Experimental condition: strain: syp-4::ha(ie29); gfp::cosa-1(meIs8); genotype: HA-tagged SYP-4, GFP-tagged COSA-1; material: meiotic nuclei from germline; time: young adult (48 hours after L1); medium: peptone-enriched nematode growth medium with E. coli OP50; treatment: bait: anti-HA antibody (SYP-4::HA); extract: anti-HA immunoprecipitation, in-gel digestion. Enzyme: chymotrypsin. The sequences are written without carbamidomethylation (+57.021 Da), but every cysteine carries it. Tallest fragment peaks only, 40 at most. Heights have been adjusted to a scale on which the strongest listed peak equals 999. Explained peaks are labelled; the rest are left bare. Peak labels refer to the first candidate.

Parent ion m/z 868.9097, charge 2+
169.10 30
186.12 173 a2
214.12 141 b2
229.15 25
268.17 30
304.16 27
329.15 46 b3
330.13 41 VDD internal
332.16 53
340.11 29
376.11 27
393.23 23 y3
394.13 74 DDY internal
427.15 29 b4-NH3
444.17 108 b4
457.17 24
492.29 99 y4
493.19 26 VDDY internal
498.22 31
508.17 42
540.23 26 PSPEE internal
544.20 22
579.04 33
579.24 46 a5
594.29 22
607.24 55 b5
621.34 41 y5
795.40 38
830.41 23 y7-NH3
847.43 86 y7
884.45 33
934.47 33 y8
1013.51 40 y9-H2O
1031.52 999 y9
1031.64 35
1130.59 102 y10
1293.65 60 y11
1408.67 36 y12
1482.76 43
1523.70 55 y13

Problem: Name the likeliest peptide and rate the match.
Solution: NVDDYVPSPEEVRAF [99%]

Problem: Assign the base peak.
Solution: The identity of the m/z 1031.52 peak is y9: the last 9 residues (PSPEEVRAF), charge 1+.